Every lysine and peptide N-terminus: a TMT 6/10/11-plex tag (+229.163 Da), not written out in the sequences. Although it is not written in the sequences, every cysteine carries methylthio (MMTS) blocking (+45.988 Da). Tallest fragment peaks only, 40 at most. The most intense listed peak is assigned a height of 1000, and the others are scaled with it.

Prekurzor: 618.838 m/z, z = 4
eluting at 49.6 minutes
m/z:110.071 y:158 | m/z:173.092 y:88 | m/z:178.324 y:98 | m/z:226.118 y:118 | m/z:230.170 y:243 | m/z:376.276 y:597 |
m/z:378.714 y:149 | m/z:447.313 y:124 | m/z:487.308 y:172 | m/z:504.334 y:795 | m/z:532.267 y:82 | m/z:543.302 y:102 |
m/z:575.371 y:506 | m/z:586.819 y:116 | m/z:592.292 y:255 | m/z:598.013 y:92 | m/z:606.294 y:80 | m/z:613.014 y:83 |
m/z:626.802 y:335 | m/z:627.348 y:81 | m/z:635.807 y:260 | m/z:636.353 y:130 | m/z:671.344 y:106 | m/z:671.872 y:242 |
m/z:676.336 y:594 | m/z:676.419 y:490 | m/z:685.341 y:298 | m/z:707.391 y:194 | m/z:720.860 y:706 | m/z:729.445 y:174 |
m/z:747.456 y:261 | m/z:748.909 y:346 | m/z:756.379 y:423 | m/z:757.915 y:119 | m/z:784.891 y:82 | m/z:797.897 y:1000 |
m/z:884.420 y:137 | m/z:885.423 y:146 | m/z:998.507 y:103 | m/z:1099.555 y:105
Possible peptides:
1. KGS(ph)EQDSVAATLATAQK [99%]
Mods: phosphorylation on S3; Chemical formula: C94[13C]12H182N24[15N]3O37P; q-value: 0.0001; Taxon: Mus musculus; Observed mass: 2471.323 Da; Order not shown by the fragments: K1-D6, T11-L12
Assigned peaks: 376.28 (y1), 504.33 (y2), 575.37 (y3), 676.42 (y4), 747.46 (y5), 592.29 (b6++), 635.81 (b7++), 685.34 (b8++), 720.86 (b9++), 756.38 (b10++), 487.31 (y2-NH3), 729.45 (y5-H2O), 543.30 (b6-H3PO4++), 586.82 (b7-H3PO4++), 626.80 (b7-H2O++), 636.35 (b8-H3PO4++), 676.34 (b8-H2O++), 671.87 (b9-H3PO4++), 707.39 (b10-H3PO4++), 757.92 (b11-H3PO4++), 797.90 (b11-H2O++), 173.09 (internal-AT), 230.17 (tag ion)

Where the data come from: The biological source of the sample is Mus musculus. Sample details: strain: C57BL/6J; material: quadriceps muscle; extract: TiO2 phosphopeptide enrichment (acetyl-lysine flow-through); sex: male; mixed groups: young, aged, aged + Corylin, pooled reference. The digesting enzyme was trypsin. Mass spectrometer used: Orbitrap Fusion Lumos.